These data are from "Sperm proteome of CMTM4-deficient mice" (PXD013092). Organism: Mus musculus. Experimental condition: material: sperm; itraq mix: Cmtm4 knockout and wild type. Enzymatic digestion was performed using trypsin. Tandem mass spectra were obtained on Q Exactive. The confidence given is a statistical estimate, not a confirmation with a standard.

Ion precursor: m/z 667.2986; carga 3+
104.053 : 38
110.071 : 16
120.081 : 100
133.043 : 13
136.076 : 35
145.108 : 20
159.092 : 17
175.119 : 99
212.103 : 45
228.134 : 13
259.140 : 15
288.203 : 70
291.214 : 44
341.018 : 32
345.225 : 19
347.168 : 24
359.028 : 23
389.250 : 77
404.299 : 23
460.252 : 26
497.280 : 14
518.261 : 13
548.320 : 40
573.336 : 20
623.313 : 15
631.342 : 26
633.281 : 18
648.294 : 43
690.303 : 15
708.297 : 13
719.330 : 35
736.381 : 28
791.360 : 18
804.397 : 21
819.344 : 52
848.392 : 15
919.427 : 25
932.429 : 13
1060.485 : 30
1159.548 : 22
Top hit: (itraq4)-MEWGAFGDNGC(cam)LDDLR
Estimated confidence: 0.50
Also possible: (itraq4)-MEWGAFGDNGC(cam)LDDIR [0.50]
Interpreted peaks (first sequence): 104.053 (imm M), 120.081 (imm F), 133.043 (imm C(cam)), 145.108 (whole tag), 159.092 (imm W), 175.119 (y1), 288.203 (y2), 518.261 (y4), 631.342 (y5), 648.294 (b4), 719.330 (b5), 848.392 (y7)